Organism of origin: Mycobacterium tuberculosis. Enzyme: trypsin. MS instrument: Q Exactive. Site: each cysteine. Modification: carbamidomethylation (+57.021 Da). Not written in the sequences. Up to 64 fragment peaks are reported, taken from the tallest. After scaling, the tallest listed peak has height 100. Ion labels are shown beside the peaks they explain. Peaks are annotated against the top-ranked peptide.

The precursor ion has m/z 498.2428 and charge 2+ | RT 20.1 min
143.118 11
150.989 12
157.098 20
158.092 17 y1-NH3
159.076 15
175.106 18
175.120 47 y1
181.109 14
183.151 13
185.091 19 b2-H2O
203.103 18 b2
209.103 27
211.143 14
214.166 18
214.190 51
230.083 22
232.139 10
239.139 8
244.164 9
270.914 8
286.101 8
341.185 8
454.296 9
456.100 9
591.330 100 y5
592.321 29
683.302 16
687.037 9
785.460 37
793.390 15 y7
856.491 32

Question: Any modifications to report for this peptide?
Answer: No modifications to list.

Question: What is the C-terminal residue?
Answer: Arginine, i.e. R.

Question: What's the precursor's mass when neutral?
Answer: Neutral mass: 994.471 Da; formula: (m/z − 1.00728) × 2.

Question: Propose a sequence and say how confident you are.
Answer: TTSDPYVGR
Est. probability: 99%